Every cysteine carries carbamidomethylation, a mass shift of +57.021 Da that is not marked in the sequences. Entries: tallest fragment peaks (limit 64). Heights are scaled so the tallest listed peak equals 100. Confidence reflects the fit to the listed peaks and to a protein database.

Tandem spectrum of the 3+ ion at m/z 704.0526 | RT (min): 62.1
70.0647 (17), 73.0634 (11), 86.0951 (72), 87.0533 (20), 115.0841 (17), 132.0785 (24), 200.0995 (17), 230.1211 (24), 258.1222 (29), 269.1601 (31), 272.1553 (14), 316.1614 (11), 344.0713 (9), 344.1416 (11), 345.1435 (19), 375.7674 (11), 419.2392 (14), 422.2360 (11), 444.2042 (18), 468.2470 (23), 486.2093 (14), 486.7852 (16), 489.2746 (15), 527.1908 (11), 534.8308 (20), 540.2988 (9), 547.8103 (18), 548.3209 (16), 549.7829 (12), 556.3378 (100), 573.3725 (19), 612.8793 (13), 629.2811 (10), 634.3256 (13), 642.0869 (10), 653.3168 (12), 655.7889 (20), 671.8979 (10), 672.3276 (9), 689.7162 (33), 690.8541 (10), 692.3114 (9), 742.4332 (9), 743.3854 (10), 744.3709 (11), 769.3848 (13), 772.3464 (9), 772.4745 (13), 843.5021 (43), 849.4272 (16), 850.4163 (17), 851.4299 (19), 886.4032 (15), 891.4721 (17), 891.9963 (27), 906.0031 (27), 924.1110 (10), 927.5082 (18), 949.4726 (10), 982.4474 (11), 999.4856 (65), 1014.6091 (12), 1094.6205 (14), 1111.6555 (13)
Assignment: AWAGKEENIPK(carb)AQAALLTR
Conf.: 40%
Measured neutral mass: 2109.136 Da
Annotated peaks: 573.37 y5, 772.47 y7, 843.50 y8, 1014.61 y9, 1111.66 y10, 556.34 y10^2, 612.88 y11^2, 258.12 b2, 886.40 b8, 999.49 b9, 634.33 b11^2, 769.38 b14^2, 1094.62 y10-NH3, 547.81 y10-NH3^2, 982.45 b9-NH3, 70.06 immonium P, 86.10 immonium L/I

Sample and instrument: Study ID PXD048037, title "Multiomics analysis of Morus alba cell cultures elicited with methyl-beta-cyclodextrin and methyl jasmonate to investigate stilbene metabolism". Sample: Morus alba. Sample conditions: material: suspension culture cells; extract: total protein, phenol extraction, tryptic digest. Cleavage enzyme: trypsin. Acquired on 6550 iFunnel Q-TOF LC/MS with CID.